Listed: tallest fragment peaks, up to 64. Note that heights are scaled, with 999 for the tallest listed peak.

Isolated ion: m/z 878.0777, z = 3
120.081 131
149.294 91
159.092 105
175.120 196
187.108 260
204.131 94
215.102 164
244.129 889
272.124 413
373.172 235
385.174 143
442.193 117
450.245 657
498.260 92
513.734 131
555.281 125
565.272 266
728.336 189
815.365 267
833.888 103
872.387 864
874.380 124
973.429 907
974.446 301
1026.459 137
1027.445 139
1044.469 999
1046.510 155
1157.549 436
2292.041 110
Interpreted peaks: 175.120 y1 +R; 450.245 y4 +GFA; 565.272 y5 +D; 728.336 y6 +Y; 815.365 y7 +S; 872.387 y8 +G; 973.429 y9 +T; 1044.469 y10 +A; 1157.549 y11 +L; 272.124 b2 +(+57.02)-DV; 373.172 b3 +T; 874.380 b7; 1026.459 y10-H2O; 1027.445 y10-NH3; 513.734 y10-H2O(2+); 442.193 b4-H2O; 555.281 b5-H2O; 244.129 a2; 120.081 F immonium; 159.092 W immonium
Candidates:
1. (+57.02)-DVTSLDWNSEGTLLATGSYDGFAR (confidence 70%)
2. something unlisted (confidence 30%)
Measured neutral mass: 2631.211 Da

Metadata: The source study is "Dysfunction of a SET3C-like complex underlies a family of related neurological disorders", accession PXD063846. Species sampled: Mus musculus. Sample conditions: strain: Flp-In T-REx 293; material: cells; genotype: TBLR1 knockout; treatment: bait: wild-type TBLR1-mCherry. The protease here was trypsin. Fragmentation method: HCD.